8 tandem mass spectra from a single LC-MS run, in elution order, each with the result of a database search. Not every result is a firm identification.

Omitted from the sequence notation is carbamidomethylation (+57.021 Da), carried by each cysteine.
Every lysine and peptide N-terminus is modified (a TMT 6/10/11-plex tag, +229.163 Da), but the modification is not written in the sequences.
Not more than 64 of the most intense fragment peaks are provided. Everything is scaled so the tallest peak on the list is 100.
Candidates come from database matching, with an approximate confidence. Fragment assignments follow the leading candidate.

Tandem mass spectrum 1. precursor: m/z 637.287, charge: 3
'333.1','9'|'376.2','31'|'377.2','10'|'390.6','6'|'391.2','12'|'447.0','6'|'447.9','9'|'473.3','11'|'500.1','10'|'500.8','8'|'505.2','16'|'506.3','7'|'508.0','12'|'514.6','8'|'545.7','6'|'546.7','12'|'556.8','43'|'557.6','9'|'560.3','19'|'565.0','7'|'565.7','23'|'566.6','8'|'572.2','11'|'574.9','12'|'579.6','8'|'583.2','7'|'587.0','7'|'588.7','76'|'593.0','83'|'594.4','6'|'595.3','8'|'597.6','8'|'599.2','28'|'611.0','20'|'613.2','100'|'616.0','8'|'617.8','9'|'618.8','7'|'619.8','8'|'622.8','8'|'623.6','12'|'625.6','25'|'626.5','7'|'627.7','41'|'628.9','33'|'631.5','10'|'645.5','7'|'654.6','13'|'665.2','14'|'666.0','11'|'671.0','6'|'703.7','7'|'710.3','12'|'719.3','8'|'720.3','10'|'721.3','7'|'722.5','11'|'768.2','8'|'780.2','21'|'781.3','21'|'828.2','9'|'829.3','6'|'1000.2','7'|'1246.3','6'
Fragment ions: 333.1 = y3^2, 376.2 = y1, 377.2 = y1 isotope, 390.6 = y4^2, 500.1 = b7-H2O^2, 505.2 = y2, 506.3 = y2 isotope, 546.7 = y7^2, 556.8 = b8-H2O^2, 565.7 = b8^2, 623.6 = b9^2, 631.5 = prec-H2O^3, 665.2 = y3, 768.2 = b11^2, 780.2 = y4
First choice: SAPS(ph)S(ph)PTLDCEK
Reliability: 0.30
Alternative assignments: S(ph)APSS(ph)PTLDCEK (0.30); SAPSS(ph)PT(ph)LDCEK (0.20); S(ph)APS(ph)SPTLDCEK (0.05)

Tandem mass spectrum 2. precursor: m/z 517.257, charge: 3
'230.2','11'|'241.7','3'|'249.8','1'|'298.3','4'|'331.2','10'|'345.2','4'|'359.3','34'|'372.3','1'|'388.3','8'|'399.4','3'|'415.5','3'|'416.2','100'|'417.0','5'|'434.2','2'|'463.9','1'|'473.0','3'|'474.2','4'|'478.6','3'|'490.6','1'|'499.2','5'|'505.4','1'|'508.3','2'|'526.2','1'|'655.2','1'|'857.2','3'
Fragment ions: 241.7 = y4^2, 298.3 = y5^2, 345.2 = y3, 399.4 = y7^2
First choice: QS(ph)VESDIHGLR
Reliability: 0.85
Alternative assignments: none close

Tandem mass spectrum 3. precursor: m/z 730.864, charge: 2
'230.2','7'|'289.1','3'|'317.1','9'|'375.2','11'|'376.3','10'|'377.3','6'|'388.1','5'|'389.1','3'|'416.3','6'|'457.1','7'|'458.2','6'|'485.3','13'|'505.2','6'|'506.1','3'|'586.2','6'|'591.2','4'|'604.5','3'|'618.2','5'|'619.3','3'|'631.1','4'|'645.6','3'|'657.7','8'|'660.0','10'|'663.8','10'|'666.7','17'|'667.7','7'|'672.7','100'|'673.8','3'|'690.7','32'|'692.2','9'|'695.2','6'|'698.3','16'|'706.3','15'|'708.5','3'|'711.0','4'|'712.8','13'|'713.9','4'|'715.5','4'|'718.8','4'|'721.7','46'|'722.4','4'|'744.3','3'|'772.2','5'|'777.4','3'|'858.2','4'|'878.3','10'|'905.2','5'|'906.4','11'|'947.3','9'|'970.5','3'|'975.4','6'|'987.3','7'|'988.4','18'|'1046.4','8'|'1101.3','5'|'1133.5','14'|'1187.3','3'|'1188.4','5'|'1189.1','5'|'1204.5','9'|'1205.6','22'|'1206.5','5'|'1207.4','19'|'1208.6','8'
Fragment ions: 289.1 = a1, 317.1 = b1, 375.2 = y3, 388.1 = a2, 416.3 = b2, 485.3 = b3-H3PO4, 586.2 = b4-H3PO4, 591.2 = y5, 721.7 = prec-H2O^2, 772.2 = b6-H3PO4, 777.4 = y7, 878.3 = y8, 947.3 = y9-H3PO4, 988.4 = b8-H3PO4, 1046.4 = y10-H3PO4
First choice: SVS(ph)TVSSELSR
Reliability: 0.85
Alternative assignments: SVSTVS(ph)SELSR (0.05); SVST(ph)VSSELSR (0.05)

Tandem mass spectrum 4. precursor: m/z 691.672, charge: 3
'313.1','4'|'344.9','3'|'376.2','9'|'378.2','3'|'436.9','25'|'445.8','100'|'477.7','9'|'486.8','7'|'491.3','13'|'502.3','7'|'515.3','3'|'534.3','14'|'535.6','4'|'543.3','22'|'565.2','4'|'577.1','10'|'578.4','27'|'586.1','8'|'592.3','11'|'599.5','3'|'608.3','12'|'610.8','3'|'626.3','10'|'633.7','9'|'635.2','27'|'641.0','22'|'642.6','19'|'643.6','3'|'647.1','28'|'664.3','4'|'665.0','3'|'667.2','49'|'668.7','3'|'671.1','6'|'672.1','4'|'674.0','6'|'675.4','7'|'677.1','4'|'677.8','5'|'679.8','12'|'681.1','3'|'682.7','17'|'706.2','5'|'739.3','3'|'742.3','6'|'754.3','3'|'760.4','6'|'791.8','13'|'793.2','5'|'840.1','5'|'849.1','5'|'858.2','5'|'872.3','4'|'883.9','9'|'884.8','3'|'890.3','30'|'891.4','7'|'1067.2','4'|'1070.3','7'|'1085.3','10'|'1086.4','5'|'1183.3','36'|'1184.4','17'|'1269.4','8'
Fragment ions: 376.2 = y1, 445.8 = y6^2, 486.8 = b7-H3PO4^2, 491.3 = y2, 502.3 = y7^2, 535.6 = b7^2, 543.3 = b8-H3PO4^2, 578.4 = y3, 592.3 = b8^2 or b9-H3PO4^2, 608.3 = y9^2, 635.2 = b10-H3PO4^2, 641.0 = b9^2, 679.8 = y10-NH3^2 or y10-H2O^2, 706.2 = y4, 760.4 = b5-H3PO4, 791.8 = b12^2, 793.2 = y5, 858.2 = b5, 872.3 = y6-H2O, 890.3 = y6, 891.4 = y6 isotope, 1070.3 = b7, 1183.3 = b8, 1184.4 = b8 isotope, 1269.4 = b10-H3PO4
First choice: LTS(ph)SCPDLPSQSDK
Reliability: 0.55
Alternative assignments: LTSS(ph)CPDLPSQSDK (0.20); LT(ph)SSCPDLPSQSDK (0.20)

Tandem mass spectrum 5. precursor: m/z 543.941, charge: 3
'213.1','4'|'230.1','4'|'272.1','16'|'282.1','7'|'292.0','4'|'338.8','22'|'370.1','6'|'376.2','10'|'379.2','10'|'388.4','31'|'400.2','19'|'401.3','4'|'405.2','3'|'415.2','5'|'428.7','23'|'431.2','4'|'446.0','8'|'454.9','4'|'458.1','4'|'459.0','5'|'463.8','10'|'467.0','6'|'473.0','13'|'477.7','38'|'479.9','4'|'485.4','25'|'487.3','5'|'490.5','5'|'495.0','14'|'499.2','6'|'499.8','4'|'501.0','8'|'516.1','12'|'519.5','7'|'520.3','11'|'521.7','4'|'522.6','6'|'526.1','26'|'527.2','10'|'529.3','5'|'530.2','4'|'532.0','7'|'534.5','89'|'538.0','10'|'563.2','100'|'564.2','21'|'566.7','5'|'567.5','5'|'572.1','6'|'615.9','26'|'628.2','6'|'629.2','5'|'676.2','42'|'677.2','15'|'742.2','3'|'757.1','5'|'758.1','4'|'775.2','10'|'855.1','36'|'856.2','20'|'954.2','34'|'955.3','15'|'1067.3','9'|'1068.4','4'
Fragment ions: 272.1 = y2, 282.1 = y4^2, 338.8 = y5^2, 379.2 = b5-H3PO4^2, 388.4 = y6^2, 400.2 = y3, 401.3 = y3 isotope, 428.7 = b6-H3PO4^2 or b5^2, 458.1 = b2, 477.7 = b6^2, 485.4 = b7-H3PO4^2, 534.5 = b7^2, 563.2 = y4, 564.2 = y4 isotope, 566.7 = b8-H3PO4^2, 615.9 = b8^2, 628.2 = b4-H3PO4, 676.2 = y5, 677.2 = y5 isotope, 775.2 = y6, 855.1 = b5, 856.2 = b5 isotope, 954.2 = b6, 955.3 = b6 isotope, 1067.3 = b7, 1068.4 = b7 isotope
First choice: IDS(ph)TEVIYQPR
Reliability: 0.85
Alternative assignments: IDST(ph)EVIYQPR (0.15)

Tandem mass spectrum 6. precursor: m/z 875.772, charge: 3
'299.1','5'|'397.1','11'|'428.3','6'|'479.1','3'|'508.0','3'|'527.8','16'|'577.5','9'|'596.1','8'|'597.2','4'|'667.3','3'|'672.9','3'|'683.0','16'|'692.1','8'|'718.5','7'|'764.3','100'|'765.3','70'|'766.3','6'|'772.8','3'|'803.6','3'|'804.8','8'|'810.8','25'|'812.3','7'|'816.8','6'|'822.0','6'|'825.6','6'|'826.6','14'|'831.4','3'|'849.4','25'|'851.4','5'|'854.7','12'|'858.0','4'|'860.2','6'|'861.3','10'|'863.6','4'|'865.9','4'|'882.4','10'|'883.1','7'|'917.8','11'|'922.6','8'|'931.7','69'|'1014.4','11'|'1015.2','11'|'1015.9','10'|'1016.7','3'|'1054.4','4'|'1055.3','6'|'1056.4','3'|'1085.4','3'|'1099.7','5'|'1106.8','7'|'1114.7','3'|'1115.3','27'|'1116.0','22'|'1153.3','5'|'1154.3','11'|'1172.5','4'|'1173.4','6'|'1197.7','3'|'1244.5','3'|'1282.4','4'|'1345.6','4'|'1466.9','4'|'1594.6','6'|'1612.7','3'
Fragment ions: 397.1 = b1, 527.8 = b7^2, 596.1 = y6, 597.2 = y6 isotope, 667.3 = y7, 672.9 = y14^2, 764.3 = y8, 822.0 = y17^2, 882.4 = b15-H3PO4^2, 922.6 = b15-H2O^2 or b15-NH3^2, 931.7 = b15^2, 1014.4 = y10, 1015.9 = y20^2 or b17^2, 1054.4 = b7, 1085.4 = y11, 1115.3 = y22^2, 1153.3 = b8, 1172.5 = y12, 1197.7 = b21^2, 1594.6 = b13-NH3
First choice: S(ph)PTMEQAVQTASAHLPAPAPVGR
Reliability: 0.95
Alternative assignments: none close

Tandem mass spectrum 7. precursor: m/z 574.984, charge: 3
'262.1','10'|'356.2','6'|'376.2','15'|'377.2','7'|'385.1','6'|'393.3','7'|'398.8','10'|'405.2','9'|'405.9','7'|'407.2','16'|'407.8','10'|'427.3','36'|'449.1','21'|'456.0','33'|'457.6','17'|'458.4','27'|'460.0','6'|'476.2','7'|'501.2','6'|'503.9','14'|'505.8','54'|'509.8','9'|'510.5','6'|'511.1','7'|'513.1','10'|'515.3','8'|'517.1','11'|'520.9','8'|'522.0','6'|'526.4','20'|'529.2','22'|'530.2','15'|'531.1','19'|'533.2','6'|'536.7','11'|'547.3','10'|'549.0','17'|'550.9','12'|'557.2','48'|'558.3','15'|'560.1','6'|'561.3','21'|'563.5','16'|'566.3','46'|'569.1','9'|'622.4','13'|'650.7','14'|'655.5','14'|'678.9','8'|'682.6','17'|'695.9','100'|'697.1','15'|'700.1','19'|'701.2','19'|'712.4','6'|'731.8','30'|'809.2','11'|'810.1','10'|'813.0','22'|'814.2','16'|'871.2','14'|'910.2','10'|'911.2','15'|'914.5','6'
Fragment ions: 262.1 = y2, 356.2 = y7-H3PO4^2, 405.2 = y7^2, 456.0 = y8^2, 457.6 = b7^2, 501.2 = a3, 529.2 = y5 or b3, 549.0 = b9-H3PO4^2 or y11-H3PO4^2, 560.1 = y10-H2O^2, 695.9 = y6, 700.1 = b5, 731.8 = b12^2, 809.2 = y7, 910.2 = y8, 914.5 = b7
First choice: VSIGNITLS(ph)PAVSR
Reliability: 0.95
Alternative assignments: none close

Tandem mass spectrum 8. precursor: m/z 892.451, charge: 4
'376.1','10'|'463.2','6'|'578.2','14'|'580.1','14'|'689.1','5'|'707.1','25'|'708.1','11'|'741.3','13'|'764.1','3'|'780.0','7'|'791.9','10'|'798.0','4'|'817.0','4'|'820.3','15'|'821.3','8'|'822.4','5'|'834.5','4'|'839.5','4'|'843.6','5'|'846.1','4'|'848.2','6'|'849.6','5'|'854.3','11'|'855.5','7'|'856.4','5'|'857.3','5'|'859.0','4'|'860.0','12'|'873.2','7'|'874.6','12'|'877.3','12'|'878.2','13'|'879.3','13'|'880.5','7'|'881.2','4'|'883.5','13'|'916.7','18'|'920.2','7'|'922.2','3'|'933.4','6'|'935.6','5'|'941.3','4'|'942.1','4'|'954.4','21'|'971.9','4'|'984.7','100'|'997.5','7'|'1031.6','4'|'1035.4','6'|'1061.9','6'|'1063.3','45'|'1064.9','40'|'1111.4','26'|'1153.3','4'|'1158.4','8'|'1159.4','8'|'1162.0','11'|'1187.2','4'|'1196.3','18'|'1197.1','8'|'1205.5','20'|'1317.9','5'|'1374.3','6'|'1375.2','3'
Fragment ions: 376.1 = y1, 463.2 = y2, 578.2 = y3, 580.1 = a3, 707.1 = y4, 708.1 = y4 isotope, 820.3 = y5, 821.3 = y5 isotope, 877.3 = y23^3, 933.4 = y6, 935.6 = b15-H3PO4^2, 941.3 = b7-H3PO4, 984.7 = b15^2, 1111.4 = b18^2, 1158.4 = y9, 1162.0 = b19^2, 1205.5 = b20^2 or a9, 1374.3 = b24^2
First choice: NS(ph)PMAQTPPCHLPNIPGVTSPGALIEDSK
Reliability: 0.55
Alternative assignments: NSPMAQT(ph)PPCHLPNIPGVTSPGALIEDSK (0.45)

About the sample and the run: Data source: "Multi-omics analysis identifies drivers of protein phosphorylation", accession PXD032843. The sample was taken from Mus musculus. Urea lysis, reduction/alkylation, Lys-C/trypsin digestion, TMT16plex (heart, kidney) or TMT11plex (liver) labelling with pooled reference channel, Fe-NTA phosphopeptide enrichment; nanoLC on Orbitrap Eclipse/Lumos, SPS-MS3, FAIMS. The sample: strain: Collaborative Cross strains (mixed in multiplex); material: liver; treatment: fasted 6 hours; extract: Fe-NTA phosphopeptide enrichment; multiplexed samples: male and female mice of 58 Collaborative Cross strains plus pooled reference. Proteolysis: trypsin. Frag. method: CID. MS2 resolution: low (0.5 m/z tolerance).